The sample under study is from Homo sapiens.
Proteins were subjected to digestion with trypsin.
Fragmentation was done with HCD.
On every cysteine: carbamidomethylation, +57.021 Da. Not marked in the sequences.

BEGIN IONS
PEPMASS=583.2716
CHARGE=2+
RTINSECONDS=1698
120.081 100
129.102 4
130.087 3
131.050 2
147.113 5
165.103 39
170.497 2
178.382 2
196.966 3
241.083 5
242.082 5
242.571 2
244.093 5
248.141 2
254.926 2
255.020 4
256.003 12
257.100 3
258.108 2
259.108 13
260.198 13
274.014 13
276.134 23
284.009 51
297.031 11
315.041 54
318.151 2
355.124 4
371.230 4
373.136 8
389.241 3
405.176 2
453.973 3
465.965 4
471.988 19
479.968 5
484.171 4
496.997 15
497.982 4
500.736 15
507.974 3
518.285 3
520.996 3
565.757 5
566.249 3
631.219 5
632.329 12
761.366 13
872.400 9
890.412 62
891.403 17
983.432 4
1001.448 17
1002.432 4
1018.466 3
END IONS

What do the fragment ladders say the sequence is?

Precursor record: m/z 583.2716 | charge 2+ | neutral mass 1164.529 Da.

With water plus a proton (19.018) as the starting point, the y ladder from the C-terminus reads:
y1 147.113: +128.095 = K
y2 260.198: +113.085 = L/I
y3 389.241: +129.043 = E
y4 518.285: +129.044 = E
y5 632.329: +114.044 = N
y6 761.366: +129.037 = E
y7 890.412: +129.046 = a mass that would fit E
y8 1018.466: +128.054 = Q
Taking the last y ion from MH+ leaves 147.07 = F

b series from the N-terminal end, starting value H+ (1.007):
b2 276.134: +275.127 = a gap (could be F + Q, or K + M(+15.99), in either order)
b3 405.176: +129.042 = a mass that would fit E

From these steps alone: FQ<gap 129.042>ENEELK. Mass does not tell L from I, so L stands for either.

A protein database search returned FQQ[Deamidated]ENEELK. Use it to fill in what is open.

129.042 Da is Q[Deamidated], whose residues add up to 129.043.
Calculated mass 1164.530 Da; observed 1164.529 Da.

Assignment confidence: very strong, 99%
Assigned peaks: imm F (120.081), y1-H2O (129.102), y1-NH3 (130.087), y1 (147.113), EN internal (244.093), a2 (248.141), QQ[Deamidated] internal (258.108), b2-NH3 (259.108), y2 (260.198), b2 (276.134), Q[Deamidated]EN-H2O internal (355.124), y3-H2O (371.230), Q[Deamidated]EN internal (373.136), y3 (389.241), b3 (405.176), y8-H2O²⁺ (500.736), y4 (518.285), y5 (632.329), y6 (761.366), y7-H2O (872.400), y7 (890.412), y8-NH3 (1001.448), y8 (1018.466)